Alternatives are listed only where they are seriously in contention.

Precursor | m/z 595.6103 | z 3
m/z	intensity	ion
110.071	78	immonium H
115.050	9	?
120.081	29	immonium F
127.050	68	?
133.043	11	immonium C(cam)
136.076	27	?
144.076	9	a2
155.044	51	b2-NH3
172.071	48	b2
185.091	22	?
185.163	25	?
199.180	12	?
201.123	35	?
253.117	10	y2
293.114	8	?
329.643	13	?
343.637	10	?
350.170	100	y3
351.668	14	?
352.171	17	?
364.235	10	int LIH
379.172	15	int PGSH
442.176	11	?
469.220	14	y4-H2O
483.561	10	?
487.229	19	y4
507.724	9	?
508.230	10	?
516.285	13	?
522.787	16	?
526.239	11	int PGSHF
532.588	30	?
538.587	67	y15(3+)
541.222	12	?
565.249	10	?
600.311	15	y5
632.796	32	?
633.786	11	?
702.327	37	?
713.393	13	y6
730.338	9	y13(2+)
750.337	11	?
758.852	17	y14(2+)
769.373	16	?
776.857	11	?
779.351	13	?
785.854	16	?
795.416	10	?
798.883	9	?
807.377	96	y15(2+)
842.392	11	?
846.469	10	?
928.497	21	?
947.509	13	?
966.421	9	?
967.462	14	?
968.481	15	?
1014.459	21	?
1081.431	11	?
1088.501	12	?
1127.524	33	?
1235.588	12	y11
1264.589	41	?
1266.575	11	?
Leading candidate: GNPGSHFC[+57.0215]GGTLIHPSF [0.99]
PTMs: carbamidomethylation on C8 | Elemental formula: C79H113N23O23S | Calculated mass: 1783.8100 Da | Error: -0.5 ppm | Share of listed intensity explained: 45% | Cleavages seen: 9 of 16 | From protein: Myeloblastin (PRTN3, P24158) | Species: Homo sapiens | Precursor neutral mass: 1783.809 Da | Termini: one end was not made by the enzyme | Order taken from the database: G1-N2, S5-H6, F7-T11, S16-F17

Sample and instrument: The sample material stems from Homo sapiens. Experimental condition: material: colon biopsy tissue; clinical group: severe ulcerative colitis; treatment: none (no infliximab history). Digestion: trypsin. These are HCD spectra acquired on Orbitrap Exploris 480.